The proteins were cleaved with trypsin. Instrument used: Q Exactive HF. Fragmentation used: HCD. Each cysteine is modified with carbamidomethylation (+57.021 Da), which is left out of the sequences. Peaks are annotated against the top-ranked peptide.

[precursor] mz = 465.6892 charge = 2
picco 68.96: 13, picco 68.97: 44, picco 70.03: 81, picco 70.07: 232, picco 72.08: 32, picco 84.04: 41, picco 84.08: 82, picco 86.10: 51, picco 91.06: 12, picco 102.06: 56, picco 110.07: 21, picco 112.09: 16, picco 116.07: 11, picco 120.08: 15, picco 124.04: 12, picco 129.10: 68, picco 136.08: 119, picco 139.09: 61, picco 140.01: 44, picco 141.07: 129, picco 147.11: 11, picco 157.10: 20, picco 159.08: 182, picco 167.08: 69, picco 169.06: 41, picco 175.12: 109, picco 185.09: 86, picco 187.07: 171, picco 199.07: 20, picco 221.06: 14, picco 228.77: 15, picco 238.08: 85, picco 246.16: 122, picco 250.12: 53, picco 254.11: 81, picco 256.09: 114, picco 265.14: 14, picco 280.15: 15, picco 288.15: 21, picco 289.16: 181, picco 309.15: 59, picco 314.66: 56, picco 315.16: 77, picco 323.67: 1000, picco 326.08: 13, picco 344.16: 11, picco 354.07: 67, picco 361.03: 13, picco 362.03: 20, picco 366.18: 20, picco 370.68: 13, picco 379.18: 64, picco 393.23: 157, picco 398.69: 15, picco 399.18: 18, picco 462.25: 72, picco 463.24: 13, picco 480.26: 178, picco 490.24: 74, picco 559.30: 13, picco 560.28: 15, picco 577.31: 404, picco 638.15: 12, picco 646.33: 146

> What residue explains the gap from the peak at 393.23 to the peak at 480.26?
The step is 87.03; serine (S) has residue mass 87.03 and matches it.

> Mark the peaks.
323.67 → y6-H3PO4^2
577.31 → y5
70.07 → imm. P
159.08 → a2
289.16 → y5^2
480.26 → y4
187.07 → b2
393.23 → y3
646.33 → y6-H3PO4
246.16 → y2
256.09 → b3-H3PO4
175.12 → y1
185.09 → internal-PS
462.25 → y4-H2O
167.08 → internal-PS-H2O
354.07 → b3
102.06 → imm. E
169.06 → b2-H2O
84.04 → imm. E-H2O
157.10 → internal-PS-CO
112.09 → imm. R-NH3
280.15 → y5-H2O^2
120.08 → imm. F
560.28 → y5-NH3
559.30 → y5-H2O
326.08 → a3

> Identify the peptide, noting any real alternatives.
{"GES(ph)PSFAR": 0.99}

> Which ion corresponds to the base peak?
m/z 323.67 corresponds to y6-H3PO4^2, i.e. the last 6 residues (SPSFAR), charge 2+ after loss of phosphoric acid.

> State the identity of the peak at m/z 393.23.
The identity of the m/z 393.23 peak is y3: the last 3 residues (FAR), charge 1+.

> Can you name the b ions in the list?
b2 and b3.